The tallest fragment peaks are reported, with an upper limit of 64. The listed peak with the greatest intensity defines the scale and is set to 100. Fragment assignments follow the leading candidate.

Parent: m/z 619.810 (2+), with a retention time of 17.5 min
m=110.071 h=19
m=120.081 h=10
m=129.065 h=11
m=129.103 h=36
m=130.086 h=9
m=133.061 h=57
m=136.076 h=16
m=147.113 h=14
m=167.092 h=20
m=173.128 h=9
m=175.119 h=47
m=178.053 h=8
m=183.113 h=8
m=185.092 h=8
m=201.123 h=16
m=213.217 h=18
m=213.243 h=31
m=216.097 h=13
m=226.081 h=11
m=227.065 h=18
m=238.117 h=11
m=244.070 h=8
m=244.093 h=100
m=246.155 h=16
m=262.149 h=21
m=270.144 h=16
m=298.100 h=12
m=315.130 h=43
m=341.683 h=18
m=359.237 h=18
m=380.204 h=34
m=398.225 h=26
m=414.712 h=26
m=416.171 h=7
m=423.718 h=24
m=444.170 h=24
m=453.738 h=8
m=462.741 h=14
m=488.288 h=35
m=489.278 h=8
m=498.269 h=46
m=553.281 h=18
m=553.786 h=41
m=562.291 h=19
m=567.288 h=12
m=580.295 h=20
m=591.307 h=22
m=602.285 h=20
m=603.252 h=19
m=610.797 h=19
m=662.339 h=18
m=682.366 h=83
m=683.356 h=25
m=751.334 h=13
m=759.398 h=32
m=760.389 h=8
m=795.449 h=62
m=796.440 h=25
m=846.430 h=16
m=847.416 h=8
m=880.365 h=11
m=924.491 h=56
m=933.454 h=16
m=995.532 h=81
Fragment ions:
ion	m/z
y1	175.119
y2	246.155
y3	359.237
y4	488.288
y5	682.366
y5^2	341.683
y6	795.449
y6^2	398.225
y7	924.491
y7^2	462.741
y8	995.532
y8^2	498.269
y9^2	562.291
b2	244.093
b3	315.130
b4	444.170
b6	751.334
b7	880.365
y7-18^2	453.738
y9-18^2	553.281
y9-17^2	553.786
b2-18	226.081
b2-17	227.065
b3-17	298.100
a2	216.097
p-18^2	610.797
imm(H)	110.071
First choice: DQAELH(+57.02)ELAR
Confidence: strong, 90%
Modifications: carbamidomethylation on H6; Molecular formula: C51H83N17O19; Monoisotopic mass: 1237.6051 Da; Explained intensity: 57%; Bond coverage: 9 of 9; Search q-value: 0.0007; Protein: Carboxypeptidase A1 (cpa1, Q4VBJ2); Residues: 324-333; Neutral mass: 1237.605 Da; Stretches of unproven order: none

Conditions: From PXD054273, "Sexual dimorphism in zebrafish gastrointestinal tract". The sample was prepared from Danio rerio. The peptides come from proteins digested with trypsin. MS2 spectra: HCD, acquired on Q Exactive HF.